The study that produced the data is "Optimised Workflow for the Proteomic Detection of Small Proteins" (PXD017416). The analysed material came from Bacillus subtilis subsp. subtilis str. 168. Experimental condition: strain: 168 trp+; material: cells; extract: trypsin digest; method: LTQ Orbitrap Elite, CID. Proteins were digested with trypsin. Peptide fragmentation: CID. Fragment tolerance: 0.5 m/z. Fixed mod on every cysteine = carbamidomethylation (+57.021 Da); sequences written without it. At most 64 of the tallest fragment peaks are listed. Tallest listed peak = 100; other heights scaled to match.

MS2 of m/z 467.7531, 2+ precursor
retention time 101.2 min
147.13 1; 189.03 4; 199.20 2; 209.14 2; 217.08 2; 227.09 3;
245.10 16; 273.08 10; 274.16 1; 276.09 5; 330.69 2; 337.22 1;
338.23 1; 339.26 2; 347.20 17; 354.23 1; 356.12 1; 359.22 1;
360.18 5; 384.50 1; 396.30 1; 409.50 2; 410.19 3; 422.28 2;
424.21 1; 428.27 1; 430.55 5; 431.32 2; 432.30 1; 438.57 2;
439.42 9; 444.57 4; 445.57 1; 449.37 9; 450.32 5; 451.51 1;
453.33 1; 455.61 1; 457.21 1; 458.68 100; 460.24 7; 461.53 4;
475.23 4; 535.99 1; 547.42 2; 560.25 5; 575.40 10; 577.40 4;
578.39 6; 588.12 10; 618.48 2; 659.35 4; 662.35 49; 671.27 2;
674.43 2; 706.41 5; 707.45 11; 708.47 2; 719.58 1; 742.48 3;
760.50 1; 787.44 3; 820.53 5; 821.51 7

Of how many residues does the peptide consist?
It contains 8 residues.

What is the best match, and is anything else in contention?
FQALQAEK (very high, 98%)

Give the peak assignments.
347.20 = y3 or b3 | 458.68 = precursor-H2O^2 | 460.24 = b4 | 475.23 = y4 | 560.25 = a5 | 588.12 = y5 or b5 | 787.44 = y7